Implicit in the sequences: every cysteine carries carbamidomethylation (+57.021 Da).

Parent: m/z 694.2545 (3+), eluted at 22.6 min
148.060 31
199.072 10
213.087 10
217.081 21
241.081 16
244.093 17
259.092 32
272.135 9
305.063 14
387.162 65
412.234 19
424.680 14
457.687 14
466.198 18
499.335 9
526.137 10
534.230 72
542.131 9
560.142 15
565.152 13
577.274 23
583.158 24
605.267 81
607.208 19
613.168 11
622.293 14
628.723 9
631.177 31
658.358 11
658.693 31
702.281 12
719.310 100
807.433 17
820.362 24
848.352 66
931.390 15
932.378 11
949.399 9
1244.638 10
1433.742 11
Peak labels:
  719.310 b6
  605.267 b5
  534.230 b4
  848.352 b7
  387.162 b3
  259.092 y2-18
  148.060 y1
  820.362 a7
  577.274 a5
  217.081 internal SE
  466.198 b8-18^2
  244.093 internal NE
  931.390 b8-18
  424.680 b7^2
  702.281 b6-17
  932.378 b8-17
  199.072 internal SE-18
  949.399 b8
  272.135 b2
ID: RDDFANETADDSDAGDSEE, carrying a sodium ion in place of a proton (+21.982 Da) at an undetermined site
Reliability: tentative, 40%
Precursor neutral mass: 2079.742 Da

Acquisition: Enzyme: trypsin. Ions fragmented via HCD.